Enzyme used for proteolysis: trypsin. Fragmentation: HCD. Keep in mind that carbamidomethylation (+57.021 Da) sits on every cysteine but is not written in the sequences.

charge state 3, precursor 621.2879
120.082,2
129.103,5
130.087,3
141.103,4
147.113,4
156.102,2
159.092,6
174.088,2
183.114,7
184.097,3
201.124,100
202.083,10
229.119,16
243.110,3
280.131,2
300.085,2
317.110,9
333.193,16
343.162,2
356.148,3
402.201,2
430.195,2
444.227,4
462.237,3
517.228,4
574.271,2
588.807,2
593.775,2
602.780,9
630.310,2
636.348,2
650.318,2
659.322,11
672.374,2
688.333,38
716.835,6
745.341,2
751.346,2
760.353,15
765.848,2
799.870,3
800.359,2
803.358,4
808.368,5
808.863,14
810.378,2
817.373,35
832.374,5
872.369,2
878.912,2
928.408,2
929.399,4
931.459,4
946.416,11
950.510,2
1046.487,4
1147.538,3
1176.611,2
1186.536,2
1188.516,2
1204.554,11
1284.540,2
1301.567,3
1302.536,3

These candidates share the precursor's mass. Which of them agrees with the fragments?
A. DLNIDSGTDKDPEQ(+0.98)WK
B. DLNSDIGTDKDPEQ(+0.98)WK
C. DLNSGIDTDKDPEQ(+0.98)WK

The answer is B.

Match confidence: firm, 99%
Peak labels: 147.113: y1; 333.193: y2; 462.237: y3; 688.333: y5; 803.358: y6; 931.459: y7; 1046.487: y8; 1147.538: y9; 574.271: y9 2+; 1204.554: y10; 602.780: y10 2+; 659.322: y11 2+; 716.835: y12 2+; 760.353: y13 2+; 817.373: y14 2+; 229.119: b2; 343.162: b3; 430.195: b4; 129.103: y1-H2O; 130.087: y1-NH3; 444.227: y3-H2O; 1186.536: y10-H2O; 593.775: y10-H2O 2+; 650.318: y11-H2O 2+; 751.346: y13-H2O 2+; 808.368: y14-H2O 2+; 808.863: y14-NH3 2+; 201.124: a2; 402.201: a4; 174.088: internal NS-CO; 202.083: internal NS; 317.110: internal NSD; 356.148: internal PEQ(+0.98); 159.092: imm. W